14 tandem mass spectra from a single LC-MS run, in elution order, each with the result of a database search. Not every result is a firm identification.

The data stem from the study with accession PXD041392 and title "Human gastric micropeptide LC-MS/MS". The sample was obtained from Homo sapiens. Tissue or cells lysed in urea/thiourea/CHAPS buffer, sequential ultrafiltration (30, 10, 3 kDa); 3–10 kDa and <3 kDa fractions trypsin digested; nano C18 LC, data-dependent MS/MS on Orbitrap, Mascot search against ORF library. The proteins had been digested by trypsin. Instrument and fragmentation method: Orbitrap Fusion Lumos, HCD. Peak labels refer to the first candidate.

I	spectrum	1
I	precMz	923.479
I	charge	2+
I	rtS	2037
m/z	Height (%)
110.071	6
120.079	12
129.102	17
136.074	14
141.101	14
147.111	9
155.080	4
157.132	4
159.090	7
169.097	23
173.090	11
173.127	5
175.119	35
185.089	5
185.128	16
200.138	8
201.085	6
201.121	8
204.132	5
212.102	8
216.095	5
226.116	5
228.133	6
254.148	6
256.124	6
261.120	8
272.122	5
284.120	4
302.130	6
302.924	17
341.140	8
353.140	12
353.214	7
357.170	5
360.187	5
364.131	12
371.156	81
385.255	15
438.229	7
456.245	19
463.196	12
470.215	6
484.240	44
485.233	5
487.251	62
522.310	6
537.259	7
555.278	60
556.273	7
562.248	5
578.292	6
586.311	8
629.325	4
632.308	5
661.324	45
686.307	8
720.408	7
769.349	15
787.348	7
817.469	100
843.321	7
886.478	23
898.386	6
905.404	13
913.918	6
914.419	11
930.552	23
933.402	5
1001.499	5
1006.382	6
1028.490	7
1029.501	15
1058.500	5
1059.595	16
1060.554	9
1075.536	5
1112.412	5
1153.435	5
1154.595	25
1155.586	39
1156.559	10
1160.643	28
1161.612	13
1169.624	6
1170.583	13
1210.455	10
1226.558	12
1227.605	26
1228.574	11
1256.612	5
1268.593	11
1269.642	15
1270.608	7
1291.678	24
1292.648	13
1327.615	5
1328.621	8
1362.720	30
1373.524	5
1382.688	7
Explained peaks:
  175.119 y1
  385.255 y3
  522.310 y4
  720.408 y6
  817.469 y7
  930.552 y8
  1059.595 y9
  1160.643 y10
  1291.678 y11
  1362.720 y12
  169.097 b2
  256.124 b3
  371.156 b4
  484.240 b5
  555.278 b6
  686.307 b7
  1029.501 b10
  353.140 b4-H2O
  537.259 b6-H2O
  769.349 b8-H2O
  898.386 b9-H2O
  141.101 a2
  228.133 a3
  456.245 a5
  1001.499 a10
  157.132 internal IA-CO
  185.128 internal IA
  110.071 immonium H
Interpretation: (+26.02)-AASDIAMTELPPTHPIR
Certainty: fairly high, 85%
Alternatives: other [very low, 15%]
Mods: an acetaldehyde adduct on the N-terminus
Protein: 14-3-3 protein epsilon (YWHAE, P62258)
Taxon: Homo sapiens

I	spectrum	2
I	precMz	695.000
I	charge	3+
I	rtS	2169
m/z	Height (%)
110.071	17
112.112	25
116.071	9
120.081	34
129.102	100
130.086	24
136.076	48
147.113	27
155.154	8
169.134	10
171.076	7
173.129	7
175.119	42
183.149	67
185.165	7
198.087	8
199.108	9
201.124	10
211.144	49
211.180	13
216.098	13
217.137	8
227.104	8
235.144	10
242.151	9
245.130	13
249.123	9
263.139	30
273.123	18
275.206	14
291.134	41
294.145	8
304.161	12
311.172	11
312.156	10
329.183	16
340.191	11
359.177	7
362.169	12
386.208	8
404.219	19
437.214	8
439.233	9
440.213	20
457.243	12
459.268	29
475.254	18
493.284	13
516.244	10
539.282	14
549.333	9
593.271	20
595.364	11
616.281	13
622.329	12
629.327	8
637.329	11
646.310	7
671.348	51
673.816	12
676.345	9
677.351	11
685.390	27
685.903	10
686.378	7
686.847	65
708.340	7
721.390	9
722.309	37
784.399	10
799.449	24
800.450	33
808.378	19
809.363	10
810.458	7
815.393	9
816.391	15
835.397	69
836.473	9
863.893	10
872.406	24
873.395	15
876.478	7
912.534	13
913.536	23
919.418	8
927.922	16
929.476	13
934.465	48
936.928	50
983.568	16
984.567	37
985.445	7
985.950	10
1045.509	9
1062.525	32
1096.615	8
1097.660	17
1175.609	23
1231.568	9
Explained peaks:
  147.113 y1
  275.206 y2
  493.284 y4
  622.329 y5
  721.390 y6
  708.340 y11 2+
  808.378 y13 2+
  872.406 y14 2+
  936.928 y15 2+
  211.144 b2
  340.191 b3
  539.282 b5
  1231.568 b10
  616.281 b10 2+
  129.102 y1-H2O
  130.086 y1-NH3
  835.397 y7-NH3
  863.893 y14-NH3 2+
  927.922 y15-H2O 2+
  112.112 a1
  183.149 a2
  136.076 immonium Y
Interpretation: (+26.02)-LAEQAERYDEMVESMKK
Certainty: medium, 75%
Alternatives: other [very low, 25%]

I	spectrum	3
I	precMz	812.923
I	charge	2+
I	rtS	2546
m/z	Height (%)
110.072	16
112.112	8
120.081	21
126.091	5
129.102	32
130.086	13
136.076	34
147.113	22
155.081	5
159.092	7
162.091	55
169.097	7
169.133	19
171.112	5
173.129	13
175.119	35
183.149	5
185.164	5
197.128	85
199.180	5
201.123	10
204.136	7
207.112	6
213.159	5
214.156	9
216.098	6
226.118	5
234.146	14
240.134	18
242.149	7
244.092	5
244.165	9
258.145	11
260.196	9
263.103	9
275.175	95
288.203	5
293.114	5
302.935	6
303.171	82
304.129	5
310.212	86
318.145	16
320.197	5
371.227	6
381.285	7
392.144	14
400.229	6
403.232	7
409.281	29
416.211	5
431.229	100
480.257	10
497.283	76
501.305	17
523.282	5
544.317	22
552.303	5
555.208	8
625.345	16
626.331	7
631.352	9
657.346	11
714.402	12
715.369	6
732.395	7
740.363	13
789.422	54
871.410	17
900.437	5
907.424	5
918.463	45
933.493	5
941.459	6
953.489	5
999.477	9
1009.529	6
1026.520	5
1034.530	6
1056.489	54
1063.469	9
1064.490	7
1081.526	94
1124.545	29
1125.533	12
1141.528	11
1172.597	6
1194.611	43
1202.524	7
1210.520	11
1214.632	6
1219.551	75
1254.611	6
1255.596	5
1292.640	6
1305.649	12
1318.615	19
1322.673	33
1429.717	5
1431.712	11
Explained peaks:
  175.119 y1
  631.352 y5
  732.395 y6
  789.422 y7
  918.463 y8
  1194.611 y10
  303.171 b2
  431.229 b3
  544.317 b4
  1081.526 b9
  1322.673 b11
  715.369 y6-NH3
  1064.490 b9-NH3
  112.112 a1
  275.175 a2
  403.232 a3
  136.076 immonium Y
Interpretation: (+26.02)-IYQIYEGTSQIQR
Certainty: fairly high, 85%
Alternatives: other [very low, 15%]
Mods: an acetaldehyde adduct on the N-terminus
Protein: Medium-chain specific acyl-CoA dehydrogenase, mitochondrial (ACADM, P11310)
Taxon: Homo sapiens

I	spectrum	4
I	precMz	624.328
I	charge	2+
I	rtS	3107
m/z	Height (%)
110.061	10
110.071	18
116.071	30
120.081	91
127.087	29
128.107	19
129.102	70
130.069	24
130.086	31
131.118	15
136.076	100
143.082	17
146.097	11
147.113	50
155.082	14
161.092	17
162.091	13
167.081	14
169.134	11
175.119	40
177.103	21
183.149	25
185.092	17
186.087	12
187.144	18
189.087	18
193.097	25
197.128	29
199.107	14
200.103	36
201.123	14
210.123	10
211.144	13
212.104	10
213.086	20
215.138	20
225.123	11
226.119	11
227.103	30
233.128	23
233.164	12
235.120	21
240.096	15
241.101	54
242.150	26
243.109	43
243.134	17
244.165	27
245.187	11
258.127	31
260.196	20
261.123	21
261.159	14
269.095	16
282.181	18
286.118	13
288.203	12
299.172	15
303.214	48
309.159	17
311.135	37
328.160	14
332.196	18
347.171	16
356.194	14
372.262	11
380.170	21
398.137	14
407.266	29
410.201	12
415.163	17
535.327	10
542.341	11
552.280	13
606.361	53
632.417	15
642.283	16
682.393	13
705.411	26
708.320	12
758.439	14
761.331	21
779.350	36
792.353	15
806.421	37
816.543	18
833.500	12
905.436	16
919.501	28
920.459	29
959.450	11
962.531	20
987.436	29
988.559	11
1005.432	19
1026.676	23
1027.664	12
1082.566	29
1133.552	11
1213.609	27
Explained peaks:
  147.113 y1
  260.196 y2
  407.266 y3
  535.327 y4
  606.361 y5
  833.500 y7
  962.531 y8
  155.082 b1
  286.118 b2
  415.163 b3
  642.283 b5
  129.102 y1-H2O
  130.086 y1-NH3
  269.095 b2-NH3
  398.137 b3-NH3
  127.087 a1
  258.127 a2
  299.172 internal QVA
  347.171 internal AQF
  120.081 immonium F
Interpretation: (+26.02)-QMEQVAQFLK
Certainty: fairly high, 90%
Mods: an acetaldehyde adduct on the N-terminus
Protein: Transgelin (TAGLN, Q01995)
Taxon: Homo sapiens

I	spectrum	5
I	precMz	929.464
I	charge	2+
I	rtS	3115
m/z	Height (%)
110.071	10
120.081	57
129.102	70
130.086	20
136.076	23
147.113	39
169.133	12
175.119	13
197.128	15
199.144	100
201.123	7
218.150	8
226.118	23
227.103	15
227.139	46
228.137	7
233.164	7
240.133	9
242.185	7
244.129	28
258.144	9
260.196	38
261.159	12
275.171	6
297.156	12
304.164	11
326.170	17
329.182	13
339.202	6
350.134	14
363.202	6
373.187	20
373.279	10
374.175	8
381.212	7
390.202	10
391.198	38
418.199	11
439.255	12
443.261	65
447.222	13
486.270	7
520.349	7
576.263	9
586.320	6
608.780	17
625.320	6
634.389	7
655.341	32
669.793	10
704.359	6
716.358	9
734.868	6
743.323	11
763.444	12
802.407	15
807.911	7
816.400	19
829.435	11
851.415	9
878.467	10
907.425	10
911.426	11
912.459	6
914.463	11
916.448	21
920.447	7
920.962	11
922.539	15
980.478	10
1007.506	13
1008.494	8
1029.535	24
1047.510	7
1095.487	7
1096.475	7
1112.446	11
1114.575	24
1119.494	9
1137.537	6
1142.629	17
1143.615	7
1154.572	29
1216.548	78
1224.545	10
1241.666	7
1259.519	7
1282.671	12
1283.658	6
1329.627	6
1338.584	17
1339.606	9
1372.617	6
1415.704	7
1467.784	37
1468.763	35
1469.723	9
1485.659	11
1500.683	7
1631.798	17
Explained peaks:
  147.113 y1
  260.196 y2
  373.279 y3
  520.349 y4
  634.389 y5
  763.444 y6
  878.467 y7
  1007.506 y8
  1154.572 y9
  1282.671 y10
  734.868 y12 2+
  1631.798 y13
  816.400 y13 2+
  227.139 b2
  390.202 b3
  447.222 b4
  576.263 b5
  704.359 b6
  851.415 b7
  980.478 b8
  1095.487 b9
  1224.545 b10
  1338.584 b11
  669.793 b11 2+
  1485.659 b12
  743.323 b12 2+
  129.102 y1-H2O
  130.086 y1-NH3
  242.185 y2-H2O
  1137.537 y9-NH3
  199.144 a2
  920.447 precursor-H2O 2+
  920.962 precursor-NH3 2+
  350.134 internal YGE
  120.081 immonium F
  136.076 immonium Y
Interpretation: (+26.02)-SIYGEKFEDENFILK
Certainty: medium, 70%
Alternatives: other [very low, 30%]

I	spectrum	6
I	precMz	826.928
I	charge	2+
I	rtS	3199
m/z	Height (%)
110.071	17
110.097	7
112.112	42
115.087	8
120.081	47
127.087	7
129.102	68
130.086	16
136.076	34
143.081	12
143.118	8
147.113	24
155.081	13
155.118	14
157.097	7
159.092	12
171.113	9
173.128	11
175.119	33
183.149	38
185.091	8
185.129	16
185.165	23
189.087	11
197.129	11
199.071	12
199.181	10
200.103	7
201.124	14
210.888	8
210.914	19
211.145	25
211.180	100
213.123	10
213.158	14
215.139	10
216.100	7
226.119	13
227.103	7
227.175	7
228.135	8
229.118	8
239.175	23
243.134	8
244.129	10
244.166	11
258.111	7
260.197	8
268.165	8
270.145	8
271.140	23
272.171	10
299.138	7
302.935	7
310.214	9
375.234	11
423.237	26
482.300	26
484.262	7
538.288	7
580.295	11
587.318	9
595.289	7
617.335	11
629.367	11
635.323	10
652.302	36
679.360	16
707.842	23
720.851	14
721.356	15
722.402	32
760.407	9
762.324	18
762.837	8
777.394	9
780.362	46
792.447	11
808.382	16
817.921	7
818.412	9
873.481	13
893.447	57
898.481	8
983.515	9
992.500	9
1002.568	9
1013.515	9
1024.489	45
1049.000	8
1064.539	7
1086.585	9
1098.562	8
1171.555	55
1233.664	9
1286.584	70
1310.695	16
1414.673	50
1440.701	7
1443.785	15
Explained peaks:
  175.119 y1
  423.237 y3
  595.289 y5
  652.302 y6
  780.362 y7
  893.447 y8
  1024.489 y9
  1171.555 y10
  1286.584 y11
  1414.673 y12
  707.842 y12 2+
  239.175 b2
  482.300 b4
  629.367 b5
  760.407 b6
  873.481 b7
  1098.562 b10-NH3
  211.180 a2
  817.921 precursor-H2O 2+
  818.412 precursor-NH3 2+
  244.129 internal KD
  120.081 immonium F
Interpretation: (+26.02)-VIKDFMIQGGDFTR
Certainty: low, 45%
Alternatives: other [low, 55%]

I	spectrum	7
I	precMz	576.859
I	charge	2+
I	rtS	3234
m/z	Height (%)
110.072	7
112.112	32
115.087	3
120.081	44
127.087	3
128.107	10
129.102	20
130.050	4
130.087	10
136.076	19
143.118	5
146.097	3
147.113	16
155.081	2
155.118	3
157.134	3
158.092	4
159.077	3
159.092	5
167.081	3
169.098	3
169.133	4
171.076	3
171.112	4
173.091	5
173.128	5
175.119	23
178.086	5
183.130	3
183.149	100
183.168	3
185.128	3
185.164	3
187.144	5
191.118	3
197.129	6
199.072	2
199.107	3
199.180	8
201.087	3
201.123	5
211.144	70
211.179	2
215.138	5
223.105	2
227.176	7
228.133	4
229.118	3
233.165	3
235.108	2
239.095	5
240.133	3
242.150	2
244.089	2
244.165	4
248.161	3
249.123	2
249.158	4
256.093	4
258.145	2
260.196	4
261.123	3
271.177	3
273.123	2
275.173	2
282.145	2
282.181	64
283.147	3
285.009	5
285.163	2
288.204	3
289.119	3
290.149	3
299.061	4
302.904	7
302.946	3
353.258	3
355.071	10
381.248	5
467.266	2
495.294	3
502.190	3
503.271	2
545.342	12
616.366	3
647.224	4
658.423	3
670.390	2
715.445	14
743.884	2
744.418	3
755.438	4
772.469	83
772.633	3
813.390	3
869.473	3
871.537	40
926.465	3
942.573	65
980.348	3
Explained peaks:
  175.119 y1
  288.204 y2
  545.342 y5
  658.423 y6
  715.445 y7
  772.469 y8
  871.537 y9
  942.573 y10
  211.144 b2
  282.181 b3
  381.248 b4
  495.294 b6
  158.092 y1-NH3
  271.177 y2-NH3
  755.438 y8-NH3
  183.149 a2
  353.258 a4
  143.118 internal AV-CO
  157.134 internal LA-CO
  171.112 internal AV
  173.128 internal SI-CO
  185.128 internal LA
  199.180 internal II-CO
  201.123 internal SI
  227.176 internal II
  228.133 internal AVG
  240.133 internal LGS-H2O
  258.145 internal LGS
Interpretation: (+26.02)-ALAVGGLGSIIR
Certainty: fairly high, 85%
Alternatives: other [very low, 15%]
Mods: an acetaldehyde adduct on the N-terminus
Protein: Actin-related protein 2/3 complex subunit 5-like protein (ARPC5L, Q9BPX5)
Taxon: Homo sapiens

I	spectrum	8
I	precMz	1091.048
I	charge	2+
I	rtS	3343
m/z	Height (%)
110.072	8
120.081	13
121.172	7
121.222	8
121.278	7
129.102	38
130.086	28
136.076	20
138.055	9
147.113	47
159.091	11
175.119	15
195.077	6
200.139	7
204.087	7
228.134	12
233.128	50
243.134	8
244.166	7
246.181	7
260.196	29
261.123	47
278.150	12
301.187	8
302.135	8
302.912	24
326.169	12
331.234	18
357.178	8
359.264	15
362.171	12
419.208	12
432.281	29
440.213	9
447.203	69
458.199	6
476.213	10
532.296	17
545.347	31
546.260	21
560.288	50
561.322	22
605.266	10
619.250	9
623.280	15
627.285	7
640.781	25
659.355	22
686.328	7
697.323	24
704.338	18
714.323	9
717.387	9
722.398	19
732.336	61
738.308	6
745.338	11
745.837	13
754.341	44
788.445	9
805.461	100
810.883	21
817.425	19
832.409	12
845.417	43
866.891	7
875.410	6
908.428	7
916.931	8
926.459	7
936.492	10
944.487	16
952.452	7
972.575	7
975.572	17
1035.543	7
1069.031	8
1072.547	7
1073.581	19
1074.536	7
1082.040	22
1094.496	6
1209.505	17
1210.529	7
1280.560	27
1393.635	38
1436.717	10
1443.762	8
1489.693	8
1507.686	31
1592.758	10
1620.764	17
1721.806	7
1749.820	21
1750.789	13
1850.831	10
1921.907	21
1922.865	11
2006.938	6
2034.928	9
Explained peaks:
  147.113 y1
  260.196 y2
  331.234 y3
  432.281 y4
  561.322 y5
  788.445 y7
  972.575 y9
  1443.762 y13
  722.398 y13 2+
  261.123 b2
  362.171 b3
  476.213 b4
  623.280 b5
  738.308 b6
  1094.496 b9
  1209.505 b10
  605.266 b10 2+
  1280.560 b11
  640.781 b11 2+
  1393.635 b12
  697.323 b12 2+
  1507.686 b13
  754.341 b13 2+
  1620.764 b14
  810.883 b14 2+
  1749.820 b15
  875.410 b15 2+
  1850.831 b16
  1921.907 b17
  129.102 y1-H2O
  130.086 y1-NH3
  458.199 b4-H2O
  1489.693 b13-H2O
  745.338 b13-H2O 2+
  745.837 b13-NH3 2+
  866.891 b15-NH3 2+
  916.931 b16-H2O 2+
  952.452 b17-H2O 2+
  233.128 a2
  1592.758 a14
  1721.806 a15
  1082.040 precursor-H2O 2+
  200.139 internal LN-CO
  228.134 internal LN
  243.134 internal IE
  302.135 internal ETA
  357.178 internal NIE
  120.081 immonium F
  136.076 immonium Y
Interpretation: (+26.02)-AYTNFDAERDALNIETAIK
Certainty: medium, 75%
Alternatives: other [very low, 25%]

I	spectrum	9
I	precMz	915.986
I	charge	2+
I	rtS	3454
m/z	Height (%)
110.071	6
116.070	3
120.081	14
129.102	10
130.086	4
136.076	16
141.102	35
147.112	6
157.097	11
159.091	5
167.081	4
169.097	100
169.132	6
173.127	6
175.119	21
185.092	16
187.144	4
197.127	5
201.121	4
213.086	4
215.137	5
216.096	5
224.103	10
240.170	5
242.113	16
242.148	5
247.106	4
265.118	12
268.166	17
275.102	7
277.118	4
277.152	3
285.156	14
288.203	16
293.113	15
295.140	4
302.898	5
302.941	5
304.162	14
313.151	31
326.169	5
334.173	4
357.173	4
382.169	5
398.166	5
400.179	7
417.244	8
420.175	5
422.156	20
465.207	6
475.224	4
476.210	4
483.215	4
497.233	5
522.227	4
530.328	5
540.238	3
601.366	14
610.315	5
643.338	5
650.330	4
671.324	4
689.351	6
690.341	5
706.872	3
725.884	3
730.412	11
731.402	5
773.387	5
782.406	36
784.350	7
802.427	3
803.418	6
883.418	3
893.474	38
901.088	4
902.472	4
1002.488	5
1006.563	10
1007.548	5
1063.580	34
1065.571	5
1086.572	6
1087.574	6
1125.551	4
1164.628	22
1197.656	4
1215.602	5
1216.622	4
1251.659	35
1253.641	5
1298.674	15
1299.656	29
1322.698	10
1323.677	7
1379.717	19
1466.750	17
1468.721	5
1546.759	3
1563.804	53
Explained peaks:
  175.119 y1
  288.203 y2
  417.244 y3
  530.328 y4
  601.366 y5
  730.412 y6
  893.474 y7
  1006.563 y8
  1063.580 y9
  1164.628 y10
  1251.659 y11
  1322.698 y12
  1379.717 y13
  1466.750 y14
  1563.804 y15
  782.406 y15 2+
  169.097 b2
  268.166 b3
  141.102 a2
  240.170 a3
  157.097 internal PS-CO
  167.081 internal PS-H2O
  169.132 internal VP-CO
  185.092 internal PS
  197.127 internal VP
  216.096 internal SGA
  224.103 internal PSG-H2O
  242.113 internal PSG
  265.118 internal YE-CO
  275.102 internal YE-H2O
  277.152 internal IY
  293.113 internal YE
  313.151 internal PSGA
  136.076 immonium Y
Interpretation: (+26.02)-AAVPSGASTGIYEALELR
Certainty: fairly high, 85%
Alternatives: other [very low, 15%]
Mods: an acetaldehyde adduct on the N-terminus

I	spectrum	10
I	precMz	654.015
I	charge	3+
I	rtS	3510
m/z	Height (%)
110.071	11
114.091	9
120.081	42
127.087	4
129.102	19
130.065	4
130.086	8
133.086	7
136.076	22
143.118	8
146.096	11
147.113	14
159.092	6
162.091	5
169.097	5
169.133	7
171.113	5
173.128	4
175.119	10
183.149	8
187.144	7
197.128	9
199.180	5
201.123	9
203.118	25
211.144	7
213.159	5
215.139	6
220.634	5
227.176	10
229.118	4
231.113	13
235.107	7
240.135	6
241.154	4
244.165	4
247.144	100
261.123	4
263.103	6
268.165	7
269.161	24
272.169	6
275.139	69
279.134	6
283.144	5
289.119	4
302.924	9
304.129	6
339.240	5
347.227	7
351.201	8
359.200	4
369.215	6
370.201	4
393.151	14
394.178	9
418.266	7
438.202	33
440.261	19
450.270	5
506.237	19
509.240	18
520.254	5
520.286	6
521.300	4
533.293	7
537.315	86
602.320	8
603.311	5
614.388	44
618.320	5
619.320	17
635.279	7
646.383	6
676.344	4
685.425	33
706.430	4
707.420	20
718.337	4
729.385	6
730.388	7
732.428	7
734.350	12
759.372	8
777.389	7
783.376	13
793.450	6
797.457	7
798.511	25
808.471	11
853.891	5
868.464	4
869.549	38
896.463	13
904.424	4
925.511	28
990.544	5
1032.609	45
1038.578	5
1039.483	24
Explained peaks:
  175.119 y1
  272.169 y2
  440.261 y4
  220.634 y4 2+
  537.315 y5
  269.161 y5 2+
  707.420 y7
  808.471 y8
  393.151 b3
  506.237 b4
  619.320 b5
  676.344 b6
  777.389 b7
  1039.483 b9
  520.286 y5-NH3
  759.372 b7-H2O
  268.165 internal GIP
  369.215 internal TGIP
  110.071 immonium H
  120.081 immonium F
Interpretation: (+26.02)-DNHLLGTFDLTGIPPAPR
Certainty: medium, 65%
Alternatives: other [very low, 35%]

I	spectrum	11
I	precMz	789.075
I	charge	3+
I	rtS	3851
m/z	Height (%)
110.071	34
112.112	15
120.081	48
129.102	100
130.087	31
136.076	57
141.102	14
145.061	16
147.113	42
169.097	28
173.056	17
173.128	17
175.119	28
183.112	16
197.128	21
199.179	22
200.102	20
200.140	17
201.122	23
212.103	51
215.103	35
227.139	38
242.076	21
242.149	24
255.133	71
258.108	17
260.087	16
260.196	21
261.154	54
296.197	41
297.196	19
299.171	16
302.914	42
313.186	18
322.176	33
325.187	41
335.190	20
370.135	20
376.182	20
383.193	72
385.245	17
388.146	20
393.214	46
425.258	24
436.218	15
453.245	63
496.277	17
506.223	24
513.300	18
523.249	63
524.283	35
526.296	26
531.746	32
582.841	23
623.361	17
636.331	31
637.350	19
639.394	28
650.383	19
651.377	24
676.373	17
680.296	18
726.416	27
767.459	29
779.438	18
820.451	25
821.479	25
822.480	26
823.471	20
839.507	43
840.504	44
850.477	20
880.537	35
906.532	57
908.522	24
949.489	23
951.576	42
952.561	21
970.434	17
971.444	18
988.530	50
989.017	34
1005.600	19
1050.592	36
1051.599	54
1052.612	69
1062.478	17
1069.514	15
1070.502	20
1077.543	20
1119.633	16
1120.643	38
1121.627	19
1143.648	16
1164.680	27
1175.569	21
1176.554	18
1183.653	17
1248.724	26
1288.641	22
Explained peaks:
  147.113 y1
  261.154 y2
  376.182 y3
  523.249 y4
  636.331 y5
  820.451 y7
  949.489 y8
  1077.543 y9
  255.133 b2
  383.193 b3
  496.277 b4
  1062.478 b9
  531.746 b9 2+
  1175.569 b10
  1288.641 b11
  129.102 y1-H2O
  130.087 y1-NH3
  506.223 y4-NH3
  112.112 a1
  227.139 a2
  110.071 immonium H
  120.081 immonium F
Interpretation: (+26.02)-IDQLEGDHQLIQEALIFDNK
Certainty: fairly high, 90%
Mods: an acetaldehyde adduct on the N-terminus
Protein: Alpha-actinin-1 (ACTN1, P12814)
Taxon: Homo sapiens

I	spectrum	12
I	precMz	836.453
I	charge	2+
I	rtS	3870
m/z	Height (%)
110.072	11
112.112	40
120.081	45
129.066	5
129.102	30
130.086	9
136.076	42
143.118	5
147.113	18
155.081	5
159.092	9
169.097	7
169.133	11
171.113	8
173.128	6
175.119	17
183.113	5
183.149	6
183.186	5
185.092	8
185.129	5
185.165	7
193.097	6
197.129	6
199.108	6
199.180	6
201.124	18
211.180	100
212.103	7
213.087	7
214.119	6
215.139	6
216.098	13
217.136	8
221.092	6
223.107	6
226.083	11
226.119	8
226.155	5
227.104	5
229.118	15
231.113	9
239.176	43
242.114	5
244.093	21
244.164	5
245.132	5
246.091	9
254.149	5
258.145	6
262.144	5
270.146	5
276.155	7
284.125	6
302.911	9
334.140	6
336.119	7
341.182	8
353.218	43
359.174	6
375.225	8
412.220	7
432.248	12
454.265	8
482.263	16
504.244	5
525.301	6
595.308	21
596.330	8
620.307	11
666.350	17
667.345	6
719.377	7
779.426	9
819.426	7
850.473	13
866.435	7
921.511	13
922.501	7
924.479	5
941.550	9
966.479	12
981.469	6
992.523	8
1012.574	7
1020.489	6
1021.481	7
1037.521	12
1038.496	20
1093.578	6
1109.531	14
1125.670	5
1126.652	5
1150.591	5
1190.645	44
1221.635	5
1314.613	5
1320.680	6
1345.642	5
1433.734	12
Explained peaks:
  147.113 y1
  262.144 y2
  375.225 y3
  432.248 y4
  595.308 y5
  666.350 y6
  779.426 y7
  850.473 y8
  921.511 y9
  992.523 y10
  1093.578 y11
  1190.645 y12
  1433.734 y14
  239.176 b2
  353.218 b3
  482.263 b4
  129.102 y1-H2O
  130.086 y1-NH3
  211.180 a2
  454.265 a4
  214.119 internal AAA
  270.146 internal PTA
  341.182 internal PTAA
  412.220 internal PTAAA
  525.301 internal PTAAAL
  136.076 immonium Y
Interpretation: (+26.02)-VINEPTAAALAYGLDK
Certainty: fairly high, 90%
Mods: an acetaldehyde adduct on the N-terminus
Protein: Stress-70 protein, mitochondrial (HSPA9, P38646)
Taxon: Homo sapiens

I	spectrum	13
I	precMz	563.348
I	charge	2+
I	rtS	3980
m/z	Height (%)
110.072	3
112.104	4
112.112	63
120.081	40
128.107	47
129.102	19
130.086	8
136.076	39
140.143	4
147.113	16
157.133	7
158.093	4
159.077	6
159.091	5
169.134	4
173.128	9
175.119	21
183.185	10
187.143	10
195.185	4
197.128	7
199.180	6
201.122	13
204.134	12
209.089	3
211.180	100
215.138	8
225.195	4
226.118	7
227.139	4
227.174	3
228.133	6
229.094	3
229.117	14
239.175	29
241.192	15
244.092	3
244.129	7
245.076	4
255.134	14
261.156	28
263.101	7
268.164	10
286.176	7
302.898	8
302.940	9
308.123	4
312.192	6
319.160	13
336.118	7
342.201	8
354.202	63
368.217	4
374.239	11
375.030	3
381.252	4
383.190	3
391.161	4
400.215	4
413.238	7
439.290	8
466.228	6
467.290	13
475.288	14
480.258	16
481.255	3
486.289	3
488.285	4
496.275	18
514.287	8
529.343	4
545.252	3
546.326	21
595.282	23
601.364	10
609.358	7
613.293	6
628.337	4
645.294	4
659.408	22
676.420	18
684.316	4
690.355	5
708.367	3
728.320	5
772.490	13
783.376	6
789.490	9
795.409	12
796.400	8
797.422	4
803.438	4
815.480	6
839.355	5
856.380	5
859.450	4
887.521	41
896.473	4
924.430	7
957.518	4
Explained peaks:
  147.113 y1
  261.156 y2
  374.239 y3
  475.288 y4
  546.326 y5
  659.408 y6
  772.490 y7
  887.521 y8
  239.175 b2
  354.202 b3
  467.290 b4
  129.102 y1-H2O
  130.086 y1-NH3
  244.129 y2-NH3
  211.180 a2
  439.290 a4
  268.164 internal IAT-H2O
  286.176 internal IAT
  342.201 internal LDI
  413.238 internal DIIA
Interpretation: (+26.02)-VLDIIATINK
Certainty: fairly high, 85%
Alternatives: other [very low, 15%]
Mods: an acetaldehyde adduct on the N-terminus
Protein: Beta-hexosaminidase subunit beta (HEXB, P07686)
Taxon: Homo sapiens

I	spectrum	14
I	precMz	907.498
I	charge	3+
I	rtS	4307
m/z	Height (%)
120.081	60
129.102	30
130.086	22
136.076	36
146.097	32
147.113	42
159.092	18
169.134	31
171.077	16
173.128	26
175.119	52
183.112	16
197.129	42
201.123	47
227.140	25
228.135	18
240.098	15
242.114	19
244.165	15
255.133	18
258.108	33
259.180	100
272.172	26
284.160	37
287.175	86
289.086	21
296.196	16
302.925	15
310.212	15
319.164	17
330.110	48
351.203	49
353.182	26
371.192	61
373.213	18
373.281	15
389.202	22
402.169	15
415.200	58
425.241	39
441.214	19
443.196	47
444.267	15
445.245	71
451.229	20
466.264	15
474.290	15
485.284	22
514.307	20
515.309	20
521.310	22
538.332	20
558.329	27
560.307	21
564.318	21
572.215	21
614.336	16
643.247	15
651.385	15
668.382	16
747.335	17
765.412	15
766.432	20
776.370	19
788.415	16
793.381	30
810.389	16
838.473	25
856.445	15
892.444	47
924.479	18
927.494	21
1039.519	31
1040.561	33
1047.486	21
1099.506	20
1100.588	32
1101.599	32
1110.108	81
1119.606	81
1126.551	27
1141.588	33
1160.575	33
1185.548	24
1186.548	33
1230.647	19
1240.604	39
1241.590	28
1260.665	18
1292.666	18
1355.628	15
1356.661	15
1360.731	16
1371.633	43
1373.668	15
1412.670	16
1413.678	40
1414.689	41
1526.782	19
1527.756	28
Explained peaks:
  147.113 y1
  373.281 y3
  765.412 y6
  1119.606 y10
  560.307 y10 2+
  1110.108 y20 2+
  1260.665 y23 2+
  201.123 b2
  389.202 b4
  1360.731 b13
  129.102 y1-H2O
  130.086 y1-NH3
  1101.599 y10-H2O
  1230.647 y11-NH3
  183.112 b2-H2O
  284.160 b3-H2O
  371.192 b4-H2O
  173.128 a2
  242.114 internal PGS
  310.212 internal LPV
  136.076 immonium Y
Interpretation: ISTSLPVLDLIDAIQPGSINYDLLK + a sodium ion in place of a proton (+21.982 Da) (site open)
Certainty: low, 40%
Alternatives: other [low, 60%]